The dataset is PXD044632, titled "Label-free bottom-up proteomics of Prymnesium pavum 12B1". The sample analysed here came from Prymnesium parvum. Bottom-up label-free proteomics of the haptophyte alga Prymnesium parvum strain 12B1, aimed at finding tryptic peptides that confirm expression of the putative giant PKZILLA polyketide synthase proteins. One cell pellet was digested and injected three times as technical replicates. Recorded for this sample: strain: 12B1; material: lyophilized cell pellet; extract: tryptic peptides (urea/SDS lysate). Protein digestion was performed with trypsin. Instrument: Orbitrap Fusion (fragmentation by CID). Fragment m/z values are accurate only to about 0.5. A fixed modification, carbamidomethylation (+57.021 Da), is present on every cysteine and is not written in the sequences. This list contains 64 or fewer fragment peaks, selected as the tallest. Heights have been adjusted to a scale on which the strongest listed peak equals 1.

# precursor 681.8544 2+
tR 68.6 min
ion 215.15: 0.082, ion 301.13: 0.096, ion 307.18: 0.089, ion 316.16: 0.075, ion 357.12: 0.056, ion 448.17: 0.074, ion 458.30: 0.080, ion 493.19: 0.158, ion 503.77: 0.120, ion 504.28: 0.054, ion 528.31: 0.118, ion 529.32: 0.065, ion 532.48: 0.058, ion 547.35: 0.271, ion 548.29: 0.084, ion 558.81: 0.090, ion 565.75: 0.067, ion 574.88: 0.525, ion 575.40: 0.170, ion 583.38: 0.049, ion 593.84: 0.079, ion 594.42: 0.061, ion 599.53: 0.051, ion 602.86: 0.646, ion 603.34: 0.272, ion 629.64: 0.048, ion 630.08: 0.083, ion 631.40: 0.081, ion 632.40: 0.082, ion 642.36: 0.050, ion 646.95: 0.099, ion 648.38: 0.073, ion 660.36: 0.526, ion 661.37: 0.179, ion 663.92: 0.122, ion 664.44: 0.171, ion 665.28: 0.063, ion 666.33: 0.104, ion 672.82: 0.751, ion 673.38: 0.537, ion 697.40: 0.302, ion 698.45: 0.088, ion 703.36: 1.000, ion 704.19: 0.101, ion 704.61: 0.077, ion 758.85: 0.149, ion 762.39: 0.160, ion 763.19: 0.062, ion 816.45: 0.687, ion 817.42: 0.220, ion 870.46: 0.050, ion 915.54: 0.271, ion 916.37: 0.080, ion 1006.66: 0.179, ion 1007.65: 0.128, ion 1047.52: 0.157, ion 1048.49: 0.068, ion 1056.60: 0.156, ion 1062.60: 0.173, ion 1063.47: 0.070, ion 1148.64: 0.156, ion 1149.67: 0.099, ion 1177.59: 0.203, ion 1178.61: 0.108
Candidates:
1) GKDFVLPIGECK (99%)
Modified residues: only the fixed ones
Monoisotopic mass: 1361.7013 Da
Precursor mass error: -5.2 ppm
Bonds covered: 7 of 11
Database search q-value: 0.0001
Taxon: Prymnesium parvum
Annotated peaks:
  301.13 b3
  307.18 y2
  448.17 b4
  458.30 y8^2
  493.19 y4
  547.35 b5
  548.29 b5 isotope
  632.40 a6
  642.36 b6-H2O
  660.36 b6
  661.37 b6 isotope
  672.82 p-H2O^2
  703.36 y6
  704.19 y6 isotope
  816.45 y7
  817.42 y7 isotope
  870.46 b8
  915.54 y8
  916.37 y8 isotope
  1056.60 b10
  1062.60 y9
  1063.47 y9 isotope
  1177.59 y10
  1178.61 y10 isotope